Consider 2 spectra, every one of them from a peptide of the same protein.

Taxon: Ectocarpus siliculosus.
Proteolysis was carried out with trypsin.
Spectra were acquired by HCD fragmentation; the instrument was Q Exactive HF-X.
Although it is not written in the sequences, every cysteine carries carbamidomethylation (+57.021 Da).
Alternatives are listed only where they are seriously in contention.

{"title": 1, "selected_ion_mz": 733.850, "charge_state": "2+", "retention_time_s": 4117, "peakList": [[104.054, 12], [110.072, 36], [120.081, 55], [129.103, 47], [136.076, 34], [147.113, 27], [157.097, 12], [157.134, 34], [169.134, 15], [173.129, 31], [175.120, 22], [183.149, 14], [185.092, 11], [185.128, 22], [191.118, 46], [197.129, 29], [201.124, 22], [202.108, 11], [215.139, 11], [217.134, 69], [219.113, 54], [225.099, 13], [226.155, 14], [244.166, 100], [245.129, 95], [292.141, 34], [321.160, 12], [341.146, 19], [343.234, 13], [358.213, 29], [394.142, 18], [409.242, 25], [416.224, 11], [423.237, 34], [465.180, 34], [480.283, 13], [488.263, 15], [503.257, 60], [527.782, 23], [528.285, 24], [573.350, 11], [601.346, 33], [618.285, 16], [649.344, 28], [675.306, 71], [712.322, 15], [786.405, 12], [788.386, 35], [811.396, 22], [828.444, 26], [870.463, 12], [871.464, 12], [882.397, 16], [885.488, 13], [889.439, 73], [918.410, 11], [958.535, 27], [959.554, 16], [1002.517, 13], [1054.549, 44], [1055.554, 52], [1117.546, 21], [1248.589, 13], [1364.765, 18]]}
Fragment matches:
| m/z | ion |
|---|---|
| 104.05 | imm M |
| 120.08 | imm F |
| 175.12 | y1 |
| 191.12 | a2 |
| 219.11 | b2 |
| 394.14 | int FMD |
| 416.22 | y4 |
| 465.18 | b4 |
| 503.26 | y5 |
| 618.29 | y6 |
| 675.31 | y7 |
| 788.39 | y8 |
| 889.44 | y9 |
| 1002.52 | y10 |
| 1117.55 | y11 |
| 1248.59 | y12 |
Suggested sequence: AFMDITIGDSPSGR
Confidence in the match: secure, 99%
Close rivals: none in contention

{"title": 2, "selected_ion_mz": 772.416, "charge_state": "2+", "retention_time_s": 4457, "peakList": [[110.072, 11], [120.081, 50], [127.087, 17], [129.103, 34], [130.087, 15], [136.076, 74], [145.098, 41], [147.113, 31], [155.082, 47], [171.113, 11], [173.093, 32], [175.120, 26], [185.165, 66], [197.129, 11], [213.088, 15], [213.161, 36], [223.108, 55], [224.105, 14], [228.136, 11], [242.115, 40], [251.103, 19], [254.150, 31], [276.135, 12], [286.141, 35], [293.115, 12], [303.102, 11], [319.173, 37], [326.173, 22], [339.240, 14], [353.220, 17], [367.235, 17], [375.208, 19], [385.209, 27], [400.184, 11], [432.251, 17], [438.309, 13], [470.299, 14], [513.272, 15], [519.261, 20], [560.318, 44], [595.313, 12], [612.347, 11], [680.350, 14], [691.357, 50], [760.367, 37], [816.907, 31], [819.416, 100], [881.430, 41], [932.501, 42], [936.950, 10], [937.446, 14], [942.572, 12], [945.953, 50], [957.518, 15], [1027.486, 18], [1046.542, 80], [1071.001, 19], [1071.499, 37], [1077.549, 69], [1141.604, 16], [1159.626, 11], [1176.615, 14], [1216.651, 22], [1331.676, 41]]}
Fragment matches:
| m/z | ion |
|---|---|
| 175.12 | y1 |
| 185.17 | a2 |
| 213.16 | b2 |
| 286.14 | int LDG |
| 319.17 | y3 |
| 385.21 | b4 |
| 400.18 | int DGLN |
| 560.32 | y6 |
| 595.31 | b6-NH3 |
| 691.36 | y7 |
| 819.42 | y8 |
| 932.50 | y9 |
| 1046.54 | y10 |
| 1159.63 | y11 |
| 1216.65 | y12 |
| 1331.68 | y13 |
Suggested sequence: VLDGLNIQMGAIGSR
Confidence in the match: secure, 99%
Close rivals: none in contention

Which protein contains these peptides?
Peptidyl-prolyl cis-trans isomerase (Esi_0042_0094, D7G0Y5).

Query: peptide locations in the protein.
AFMDITIGDSPSGR (101-114), VLDGLNIQMGAIGSR (153-167).

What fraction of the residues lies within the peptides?
Out of 264 residues, 29; that is 11%.